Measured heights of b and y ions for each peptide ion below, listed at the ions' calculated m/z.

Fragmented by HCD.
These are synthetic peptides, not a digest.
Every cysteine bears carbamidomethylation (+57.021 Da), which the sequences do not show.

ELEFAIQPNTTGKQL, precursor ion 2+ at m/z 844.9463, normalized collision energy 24
243.134;15 b2
260.160;10 y2
372.177;22 b3
445.277;12 y4
519.245;10 b4
546.325;8 y5
590.282;33 b5
647.372;8 y6
659.362;7 y12^2
703.366;27 b6
723.883;8 y13^2
779.399;20 b14^2
831.425;15 b7
858.468;100 y8
986.527;30 y9
1099.611;27 y10
1170.648;20 y11
1244.616;2 b11
1317.716;12 y12
1429.732;3 b13
1446.759;8 y13

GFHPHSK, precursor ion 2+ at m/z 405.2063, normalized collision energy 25
147.113;11 y1
205.097;7 b2
234.145;18 y2
303.161;78 y5^2
332.154;2 b6^2
342.156;54 b3
371.204;21 y3
376.696;7 y6^2
468.257;100 y4
576.268;12 b5
605.315;16 y5
663.300;6 b6

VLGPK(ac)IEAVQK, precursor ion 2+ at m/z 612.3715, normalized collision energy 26
147.113;3 y1
213.160;12 b2
270.181;3 b3
275.171;3 y2
374.240;2 y3
429.258;1 y7^2
445.277;3 y4
477.785;34 y8^2
506.295;100 y9^2
537.340;1 b5
562.837;17 y10^2
574.320;7 y5
650.424;1 b6
687.404;10 y6
850.503;1 b8
857.509;3 y7
954.562;7 y8
1011.583;37 y9

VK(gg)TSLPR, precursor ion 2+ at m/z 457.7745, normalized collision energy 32
175.119;3 y1
272.172;12 y2
342.214;6 b2
370.719;2 b6^2
385.256;4 y3
408.240;14 y6^2
443.261;2 b3
472.288;18 y4
573.336;100 y5
643.377;1 b5
815.473;19 y6

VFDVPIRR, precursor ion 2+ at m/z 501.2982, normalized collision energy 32
175.119;20 y1
247.144;8 b2
271.182;19 y4^2
320.716;100 y5^2
362.171;29 b3
378.230;7 y6^2
444.304;2 y3
451.764;13 y7^2
461.239;2 b4
541.357;25 y4
640.425;5 y5
755.452;10 y6
827.477;6 b7
902.521;2 y7

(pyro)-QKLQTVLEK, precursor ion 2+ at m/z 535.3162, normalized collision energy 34
147.113;54 y1
240.134;100 b2
241.142;6 b4^2
276.155;38 y2
353.218;56 b3
389.239;51 y3
415.753;3 y7^2
479.800;4 y8^2
481.277;17 b4
488.308;24 y4
582.325;8 b5
589.356;72 y5
681.393;12 b6
717.414;50 y6
794.477;6 b7
830.498;48 y7
923.520;4 b8

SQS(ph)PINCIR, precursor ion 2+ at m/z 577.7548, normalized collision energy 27
175.119;13 y1
216.098;50 b2
288.203;7 y2
383.096;18 b3
386.710;26 y6^2
448.234;13 y3
534.239;5 y8^2
562.277;40 y4
675.361;14 y5
772.413;100 y6
939.412;31 y7

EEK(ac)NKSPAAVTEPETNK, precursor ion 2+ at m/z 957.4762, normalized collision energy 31
362.203;11 y3
429.198;10 b3
588.299;100 y5
712.357;7 b13^2
758.368;27 b6
818.389;28 y7
828.434;8 y15^2
917.457;7 y8
988.495;8 y9
1156.584;58 y11
1243.616;44 y12
1326.654;8 b12
1371.711;8 y13

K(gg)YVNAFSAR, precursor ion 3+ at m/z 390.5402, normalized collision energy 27
136.074;5 immonium Y
167.098;2 y3^2
175.119;15 y1
240.632;5 y4^2
246.156;10 y2
310.164;1 b4^2
333.188;100 y3
406.208;18 b2
480.257;50 y4
505.277;17 b3
551.294;21 y5
619.320;14 b4
665.337;25 y6
690.357;20 b5
764.405;2 y7

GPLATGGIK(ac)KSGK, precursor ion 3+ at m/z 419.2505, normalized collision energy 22
147.113;1 y1
155.081;30 b2
268.166;10 b3
291.166;1 y3
339.203;4 b4
380.240;3 y7^2
408.751;12 y8^2
419.261;100 y4
459.274;40 y9^2
494.793;86 y10^2
551.335;91 y11^2
589.367;4 y5
816.494;4 y8
917.541;2 y9